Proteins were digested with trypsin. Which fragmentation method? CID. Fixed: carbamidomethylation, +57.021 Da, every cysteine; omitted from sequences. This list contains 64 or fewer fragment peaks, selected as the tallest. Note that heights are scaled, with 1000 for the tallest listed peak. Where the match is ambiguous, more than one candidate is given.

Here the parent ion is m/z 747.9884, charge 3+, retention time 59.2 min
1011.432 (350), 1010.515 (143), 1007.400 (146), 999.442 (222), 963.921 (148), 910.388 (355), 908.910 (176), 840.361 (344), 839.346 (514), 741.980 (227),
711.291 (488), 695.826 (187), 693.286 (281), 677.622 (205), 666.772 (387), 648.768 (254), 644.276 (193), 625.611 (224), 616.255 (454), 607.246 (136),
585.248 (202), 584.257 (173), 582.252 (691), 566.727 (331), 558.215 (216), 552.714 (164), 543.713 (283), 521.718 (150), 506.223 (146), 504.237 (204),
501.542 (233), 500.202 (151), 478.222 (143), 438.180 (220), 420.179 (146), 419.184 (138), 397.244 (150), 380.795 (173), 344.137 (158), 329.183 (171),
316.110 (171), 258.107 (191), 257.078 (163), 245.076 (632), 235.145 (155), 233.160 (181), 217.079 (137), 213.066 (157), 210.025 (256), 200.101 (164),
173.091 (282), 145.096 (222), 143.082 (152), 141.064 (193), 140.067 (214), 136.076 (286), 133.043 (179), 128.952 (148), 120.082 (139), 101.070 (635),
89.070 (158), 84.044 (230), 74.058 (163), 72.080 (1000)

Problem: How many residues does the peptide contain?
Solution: Residues: 19.

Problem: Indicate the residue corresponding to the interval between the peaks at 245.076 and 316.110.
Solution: The interval measures 71.034 and matches alanine (A), residue mass 71.037.

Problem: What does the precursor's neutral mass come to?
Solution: It is 2240.943 Da, since (m/z − 1.00728) × 3 gives that value.

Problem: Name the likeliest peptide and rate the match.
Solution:
  DEAGFDHLSCVTAQEYEDR, probability 0.90

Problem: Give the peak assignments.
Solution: 72.08: immonium V; 84.04: immonium E-H2O; 101.07: immonium Q; 120.08: immonium F; 133.04: immonium C(cam); 136.08: immonium Y; 145.10: TA-CO internal; 173.09: TA internal; 200.10: AQ internal; 217.08: a2; 245.08: b2; 258.11: QE internal; 316.11: b3; 419.18: y3; 420.18: y6++; 506.22: y8++; 566.73: b10++; 582.25: y4; 607.25: b11-H2O++; 616.26: b11++; 666.77: b12++; 693.29: y5-H2O; 711.29: y5; 741.98: p-H2O+++; 839.35: y6; 910.39: y7; 963.92: y16++; 999.44: y17++; 1011.43: y8

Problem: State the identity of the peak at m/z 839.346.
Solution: m/z 839.346, ion y6, the last 6 residues (QEYEDR), charge 1+.